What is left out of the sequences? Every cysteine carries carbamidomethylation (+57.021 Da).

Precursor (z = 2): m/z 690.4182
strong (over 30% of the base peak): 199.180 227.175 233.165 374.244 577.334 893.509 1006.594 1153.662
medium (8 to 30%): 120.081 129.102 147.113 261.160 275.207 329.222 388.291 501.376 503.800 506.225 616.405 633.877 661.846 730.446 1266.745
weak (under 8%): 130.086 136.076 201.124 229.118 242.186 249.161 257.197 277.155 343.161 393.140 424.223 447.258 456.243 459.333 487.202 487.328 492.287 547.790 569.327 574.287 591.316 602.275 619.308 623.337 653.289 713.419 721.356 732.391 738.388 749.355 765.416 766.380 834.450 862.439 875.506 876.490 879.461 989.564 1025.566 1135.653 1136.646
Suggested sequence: ILFLYNDLLKK (prob. 99%)
Modifications: none | Molecular formula: C68H110N14O16 | Calculated mass: 1378.8224 Da | Precursor error: -0.4 ppm | Explained intensity: 90% | Bonds covered: 10 of 10 | Residues the ladder does not order: none
Labelled peaks:
  147.113 y1+
  275.207 y2+
  388.291 y3+
  501.376 y4+
  616.405 y5+
  730.446 y6+
  893.509 y7+
  447.258 y7++
  1006.594 y8+
  503.800 y8++
  1153.662 y9+
  577.334 y9++
  1266.745 y10+
  633.877 y10++
  227.175 b2+
  374.244 b3+
  487.328 b4+
  879.461 b7+
  129.102 y1-H2O+
  130.086 y1-NH3+
  257.197 y2-H2O+
  713.419 y6-NH3+
  875.506 y7-H2O+
  876.490 y7-NH3+
  989.564 y8-NH3+
  1135.653 y9-H2O+
  862.439 b7-NH3+
  199.180 a2+
  459.333 a4+
  201.124 internal-DL-CO
  229.118 internal-DL
  233.165 internal-LF-CO
  242.186 internal-LK
  249.161 internal-LY-CO
  261.160 internal-LF
  277.155 internal-LY
  343.161 internal-NDL
  393.140 internal-YND
  424.223 internal-FLY
  456.243 internal-NDLL
  506.225 internal-LYND
  120.081 imm F
  136.076 imm Y

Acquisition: Recorded for this sample: run type: standard. The fragments were produced by HCD. No biological sample was used; the peptides were synthesised.